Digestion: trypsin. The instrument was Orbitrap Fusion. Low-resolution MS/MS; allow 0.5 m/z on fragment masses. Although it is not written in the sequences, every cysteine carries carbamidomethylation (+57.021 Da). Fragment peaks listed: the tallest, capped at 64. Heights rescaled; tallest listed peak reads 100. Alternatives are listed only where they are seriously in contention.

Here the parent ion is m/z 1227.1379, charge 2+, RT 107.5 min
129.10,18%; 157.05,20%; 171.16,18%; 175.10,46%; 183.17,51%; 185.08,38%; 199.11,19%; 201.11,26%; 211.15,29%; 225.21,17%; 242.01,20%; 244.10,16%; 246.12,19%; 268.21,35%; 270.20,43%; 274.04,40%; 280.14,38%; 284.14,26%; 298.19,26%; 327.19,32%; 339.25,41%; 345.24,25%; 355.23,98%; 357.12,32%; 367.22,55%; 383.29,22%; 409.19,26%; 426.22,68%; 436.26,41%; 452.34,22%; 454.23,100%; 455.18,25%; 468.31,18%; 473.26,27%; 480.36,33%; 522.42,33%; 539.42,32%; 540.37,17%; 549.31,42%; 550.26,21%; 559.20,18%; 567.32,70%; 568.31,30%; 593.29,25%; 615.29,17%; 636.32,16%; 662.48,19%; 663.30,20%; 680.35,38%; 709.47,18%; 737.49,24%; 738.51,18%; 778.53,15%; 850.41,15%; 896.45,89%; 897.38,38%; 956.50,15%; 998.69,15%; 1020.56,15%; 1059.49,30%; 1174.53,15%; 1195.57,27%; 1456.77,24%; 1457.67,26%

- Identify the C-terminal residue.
  The residue is arginine (R).

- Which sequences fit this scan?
  SPIGVLLGIM(+15.99)PWNYPYYQVAR
Estimated confidence: 99%

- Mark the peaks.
  b5 at 454.23 | b4 at 355.23 | y7 at 896.45 | b6 at 567.32 | a5 at 426.22 | y1 at 175.10 | a3 at 270.20 | b6-H2O at 549.31 | b5-H2O at 436.26 | b3-H2O at 280.14 | b7 or y10++ at 680.35 | b2 at 185.08 | y7 isotope at 897.38 | y3-H2O or a4 at 327.19 | y8 at 1059.49 | b6 isotope at 568.31 | y4 at 473.26 | b3 at 298.19 | y11 isotope at 1457.67 | y3 at 345.24 | b5 isotope at 455.18 | b8 at 737.49 | y11 at 1456.77 | b6-H2O isotope at 550.26 | a2 or y1-H2O at 157.05 | b7-H2O at 662.48 | y2 at 246.12 | a8 at 709.47 | y5 at 636.32 | b9 at 850.41